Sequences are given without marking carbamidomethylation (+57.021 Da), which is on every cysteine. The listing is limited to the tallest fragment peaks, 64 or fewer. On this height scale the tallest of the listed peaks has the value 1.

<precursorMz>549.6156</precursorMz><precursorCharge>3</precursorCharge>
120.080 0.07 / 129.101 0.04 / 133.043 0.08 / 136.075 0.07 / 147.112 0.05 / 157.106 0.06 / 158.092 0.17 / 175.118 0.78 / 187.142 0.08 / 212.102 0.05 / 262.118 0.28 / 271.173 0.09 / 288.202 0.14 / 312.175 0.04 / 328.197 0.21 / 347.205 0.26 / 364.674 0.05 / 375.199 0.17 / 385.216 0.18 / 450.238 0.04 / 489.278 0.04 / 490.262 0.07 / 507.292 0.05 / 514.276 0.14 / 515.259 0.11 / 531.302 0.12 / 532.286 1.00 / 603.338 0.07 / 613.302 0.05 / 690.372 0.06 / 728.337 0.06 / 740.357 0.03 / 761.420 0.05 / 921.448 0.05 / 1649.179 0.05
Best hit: AHLQYLCASISDLR [99%]
Calculated mass: 1645.8246 Da | Error: +0.2 ppm | Cleavages seen: 9 of 13 | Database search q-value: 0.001 | Stretches of unproven order: A1-Q4, S11-D12
Ions assigned:
175.118	y1
385.216	y3-H2O
158.092	y1-NH3
288.202	y2
271.173	y2-NH3
133.043	immonium C(cam)
136.075	immonium Y
603.338	y5
490.262	y4
728.337	b13-NH3++
690.372	y6
157.106	y1-H2O
613.302	b5
761.420	y7
921.448	y8
450.238	b4

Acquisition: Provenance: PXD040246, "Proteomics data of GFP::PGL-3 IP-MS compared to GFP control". Sample origin: Caenorhabditis elegans. Conditions of this sample: material: embryos; treatment: heat stress (26 °C); extract: GFP-Trap immunoprecipitation. The sample was digested using trypsin. Instrument: Orbitrap Exploris 480; fragmentation: HCD.